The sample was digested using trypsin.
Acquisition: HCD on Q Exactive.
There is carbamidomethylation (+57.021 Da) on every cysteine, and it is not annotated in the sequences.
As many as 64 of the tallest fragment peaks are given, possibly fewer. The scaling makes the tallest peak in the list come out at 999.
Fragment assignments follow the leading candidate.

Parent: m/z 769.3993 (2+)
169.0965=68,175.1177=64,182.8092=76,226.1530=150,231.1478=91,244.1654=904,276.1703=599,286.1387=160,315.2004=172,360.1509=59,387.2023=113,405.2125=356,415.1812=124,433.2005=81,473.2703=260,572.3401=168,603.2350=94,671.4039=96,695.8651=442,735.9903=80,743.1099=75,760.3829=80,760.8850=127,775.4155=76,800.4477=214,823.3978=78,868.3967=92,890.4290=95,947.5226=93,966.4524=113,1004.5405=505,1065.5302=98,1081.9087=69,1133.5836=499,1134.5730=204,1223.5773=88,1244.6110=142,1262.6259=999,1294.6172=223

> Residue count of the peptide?
14 amino acid residues.

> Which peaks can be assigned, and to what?
244.1654: y2+
315.2004: y3+
473.2703: y5+
572.3401: y6+
671.4039: y7+
800.4477: y8+
947.5226: y9+
1004.5405: y10+
1133.5836: y11+
1262.6259: y12+
695.8651: y13++
276.1703: b2+
405.2125: b3+
966.4524: b8+
1065.5302: b9+
1223.5773: b11+
1294.6172: b12+
226.1530: y2-H2O+
1244.6110: y12-H2O+
387.2023: b3-H2O+
760.3829: p-H2O++
760.8850: p-NH3++
169.0965: internal AP

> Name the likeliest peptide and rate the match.
FKEEGFEVVSAAPK (99%)

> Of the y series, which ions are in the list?
y2, y3, y5, y6, y7, y8, y9, y10, y11, y12 and y13.

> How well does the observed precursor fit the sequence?
Theoretical m/z = 769.3985, thus error = +1.1 ppm.